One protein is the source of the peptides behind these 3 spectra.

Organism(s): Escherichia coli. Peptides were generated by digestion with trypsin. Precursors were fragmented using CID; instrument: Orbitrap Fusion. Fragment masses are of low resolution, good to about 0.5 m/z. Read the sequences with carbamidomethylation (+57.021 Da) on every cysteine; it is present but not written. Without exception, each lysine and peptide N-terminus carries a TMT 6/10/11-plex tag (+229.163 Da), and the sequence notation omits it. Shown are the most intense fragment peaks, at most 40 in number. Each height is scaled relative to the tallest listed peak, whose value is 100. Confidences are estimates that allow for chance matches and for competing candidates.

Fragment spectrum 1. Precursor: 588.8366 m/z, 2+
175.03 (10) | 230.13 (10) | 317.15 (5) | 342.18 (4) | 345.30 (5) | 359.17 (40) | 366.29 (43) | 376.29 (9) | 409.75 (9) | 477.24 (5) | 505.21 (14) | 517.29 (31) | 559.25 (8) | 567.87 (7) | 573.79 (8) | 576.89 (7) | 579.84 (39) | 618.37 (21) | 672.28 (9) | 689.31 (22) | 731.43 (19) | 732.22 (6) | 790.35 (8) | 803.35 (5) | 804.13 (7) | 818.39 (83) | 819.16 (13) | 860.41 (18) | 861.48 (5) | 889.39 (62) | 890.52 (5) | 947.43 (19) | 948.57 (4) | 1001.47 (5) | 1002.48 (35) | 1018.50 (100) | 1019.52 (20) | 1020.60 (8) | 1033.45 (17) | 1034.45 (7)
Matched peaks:
| m/z | ion |
|---|---|
| 175.03 | y1 |
| 359.17 | y3 |
| 559.25 | y5 |
| 672.28 | y6 |
| 803.35 | y7 |
| 860.41 | y8 |
| 317.15 | b1 |
| 505.21 | b3 |
| 618.37 | b4 |
| 689.31 | b5 |
| 818.39 | b6 |
| 889.39 | b7 |
| 1002.48 | b8 |
| 342.18 | y3-NH3 |
| 477.24 | a3 |
| 790.35 | a6 |
| 579.84 | p-H2O++ |
| 890.52 | b7 M+1 |
Proposed peptides:
- SGMLAEAIR - 0.99

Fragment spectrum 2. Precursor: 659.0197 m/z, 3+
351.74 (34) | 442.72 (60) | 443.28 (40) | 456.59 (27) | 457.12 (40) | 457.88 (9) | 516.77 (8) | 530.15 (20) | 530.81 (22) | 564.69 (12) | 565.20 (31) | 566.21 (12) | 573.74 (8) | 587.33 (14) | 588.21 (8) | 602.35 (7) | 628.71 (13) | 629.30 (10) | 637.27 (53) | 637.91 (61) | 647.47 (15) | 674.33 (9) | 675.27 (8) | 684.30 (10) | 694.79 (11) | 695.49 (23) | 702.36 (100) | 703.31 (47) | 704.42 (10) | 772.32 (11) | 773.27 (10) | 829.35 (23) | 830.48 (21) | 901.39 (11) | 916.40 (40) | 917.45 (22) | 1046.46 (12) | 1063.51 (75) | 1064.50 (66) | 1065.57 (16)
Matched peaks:
| m/z | ion |
|---|---|
| 587.33 | y5 |
| 772.32 | y7 |
| 829.35 | y8 |
| 916.40 | y9 |
| 1063.51 | y10 |
| 637.27 | y12++ |
| 565.20 | b3 |
| 702.36 | b4 |
| 351.74 | b4++ |
| 457.12 | b6++ |
| 573.74 | b8++ |
| 602.35 | b9++ |
| 694.79 | b11++ |
| 901.39 | b15++ |
| 1046.46 | y10-NH3 |
| 684.30 | b4-H2O |
| 674.33 | a4 |
| 566.21 | b3 M+1 |
| 703.31 | b4 M+1 |
| 917.45 | y9 M+1 |
Proposed peptides:
- YATHPIFSGNAANNLR - 0.99

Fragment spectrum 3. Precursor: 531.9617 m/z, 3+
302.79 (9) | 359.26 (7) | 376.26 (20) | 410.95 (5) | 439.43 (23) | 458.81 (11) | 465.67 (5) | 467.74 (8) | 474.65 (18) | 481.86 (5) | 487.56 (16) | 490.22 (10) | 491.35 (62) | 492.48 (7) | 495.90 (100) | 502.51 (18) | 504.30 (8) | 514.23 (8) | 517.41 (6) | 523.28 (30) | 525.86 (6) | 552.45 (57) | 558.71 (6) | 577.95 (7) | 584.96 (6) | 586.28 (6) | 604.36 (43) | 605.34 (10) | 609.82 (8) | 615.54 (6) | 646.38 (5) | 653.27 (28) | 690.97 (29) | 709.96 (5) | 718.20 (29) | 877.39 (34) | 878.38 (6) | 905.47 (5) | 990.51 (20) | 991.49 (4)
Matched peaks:
| m/z | ion |
|---|---|
| 376.26 | y1 |
| 491.35 | y2 |
| 604.36 | y3 |
| 302.79 | y3++ |
| 877.39 | b6 |
| 439.43 | b6++ |
| 990.51 | b7 |
| 495.90 | b7++ |
| 552.45 | b8++ |
| 609.82 | b9++ |
| 586.28 | y3-H2O |
| 492.48 | y2 M+1 |
| 605.34 | y3 M+1 |
| 878.38 | b6 M+1 |
| 991.49 | b7 M+1 |
Proposed peptides:
- NDTDMAIIDK - 0.99

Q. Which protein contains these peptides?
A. Ribose-phosphate pyrophosphokinase (prs, P0A719).

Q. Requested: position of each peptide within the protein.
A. NDTDMAIIDK (185-194), YATHPIFSGNAANNLR (247-262), SGMLAEAIR (293-301).

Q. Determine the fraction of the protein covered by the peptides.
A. Coverage 11% (35/315 residues).